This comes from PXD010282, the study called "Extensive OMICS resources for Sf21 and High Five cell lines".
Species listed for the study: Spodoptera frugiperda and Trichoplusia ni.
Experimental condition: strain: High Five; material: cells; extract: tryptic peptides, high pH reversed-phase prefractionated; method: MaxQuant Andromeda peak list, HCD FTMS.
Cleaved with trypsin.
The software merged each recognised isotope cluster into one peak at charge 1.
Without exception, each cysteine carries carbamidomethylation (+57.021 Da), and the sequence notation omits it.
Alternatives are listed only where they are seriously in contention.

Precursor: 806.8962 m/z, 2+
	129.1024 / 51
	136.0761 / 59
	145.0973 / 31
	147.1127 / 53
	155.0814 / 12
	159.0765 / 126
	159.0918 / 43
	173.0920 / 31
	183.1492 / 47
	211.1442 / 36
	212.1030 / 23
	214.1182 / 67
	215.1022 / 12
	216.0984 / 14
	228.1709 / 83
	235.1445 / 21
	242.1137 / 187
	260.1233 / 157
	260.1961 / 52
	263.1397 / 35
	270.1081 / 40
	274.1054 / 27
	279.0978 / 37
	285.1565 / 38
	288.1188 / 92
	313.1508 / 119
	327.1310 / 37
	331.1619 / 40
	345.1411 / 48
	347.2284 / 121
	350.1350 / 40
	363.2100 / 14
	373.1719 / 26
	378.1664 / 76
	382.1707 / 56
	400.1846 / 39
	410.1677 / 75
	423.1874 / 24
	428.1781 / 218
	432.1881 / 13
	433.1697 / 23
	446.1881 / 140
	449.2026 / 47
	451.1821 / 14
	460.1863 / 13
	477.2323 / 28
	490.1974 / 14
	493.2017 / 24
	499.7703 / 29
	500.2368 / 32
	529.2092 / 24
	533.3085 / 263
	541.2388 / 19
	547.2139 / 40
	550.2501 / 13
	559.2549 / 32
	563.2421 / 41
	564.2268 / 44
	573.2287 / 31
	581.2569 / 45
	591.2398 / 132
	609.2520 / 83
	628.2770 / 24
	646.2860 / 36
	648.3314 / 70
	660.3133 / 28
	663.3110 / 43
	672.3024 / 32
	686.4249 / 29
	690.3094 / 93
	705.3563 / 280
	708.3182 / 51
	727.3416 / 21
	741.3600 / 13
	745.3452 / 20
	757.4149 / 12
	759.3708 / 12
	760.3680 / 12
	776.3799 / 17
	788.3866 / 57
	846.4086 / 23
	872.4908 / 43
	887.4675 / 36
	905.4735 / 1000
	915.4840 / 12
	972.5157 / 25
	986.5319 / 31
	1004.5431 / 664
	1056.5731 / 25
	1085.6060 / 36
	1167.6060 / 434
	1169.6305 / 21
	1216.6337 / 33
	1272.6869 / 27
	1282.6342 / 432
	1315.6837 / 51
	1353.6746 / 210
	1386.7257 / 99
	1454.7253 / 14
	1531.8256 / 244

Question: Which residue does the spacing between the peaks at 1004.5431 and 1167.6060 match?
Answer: That is a gap of 163.0629, so it matches tyrosine (Y) (residue mass 163.0633).

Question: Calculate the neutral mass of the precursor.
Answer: It is 1611.778 Da, since (m/z − 1.00728) × 2 gives that value.

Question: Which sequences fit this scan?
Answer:
1) TGTADYVVTGDWSLK (0.99)

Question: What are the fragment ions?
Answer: 129.1024 [y1-18]; 136.0761 [imm(Y)]; 145.0973 [internal TA-28]; 147.1127 [y1]; 155.0814 [internal TA-18]; 159.0765 [b2]; 159.0918 [imm(W)]; 173.0920 [internal TA]; 235.1445 [internal YV-28]; 242.1137 [b3-18]; 260.1233 [b3]; 260.1961 [y2]; 263.1397 [internal YV]; 270.1081 [internal TAD-18]; 274.1054 [internal TGD]; 279.0978 [internal DY]; 288.1188 [internal TAD]; 313.1508 [b4-18]; 331.1619 [b4]; 345.1411 [internal GTAD]; 347.2284 [y3]; 350.1350 [internal ADY]; 373.1719 [internal VTGD]; 378.1664 [internal DYV]; 428.1781 [b5-18]; 446.1881 [b5]; 449.2026 [internal ADYV]; 451.1821 [internal TADY]; 460.1863 [internal TGDW]; 477.2323 [internal DYVV]; 533.3085 [y4]; 581.2569 [a6]; 591.2398 [b6-18]; 609.2520 [b6]; 648.3314 [y5]; 690.3094 [b7-18]; 705.3563 [y6]; 708.3182 [b7]; 788.3866 [y7-18]; 887.4675 [y8-18]; 905.4735 [y8]; 986.5319 [y9-18]; 1004.5431 [y9]; 1167.6060 [y10]; 1282.6342 [y11]; 1353.6746 [y12]; 1454.7253 [y13]

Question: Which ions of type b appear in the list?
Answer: b2, b3, b4, b5, b6 and b7.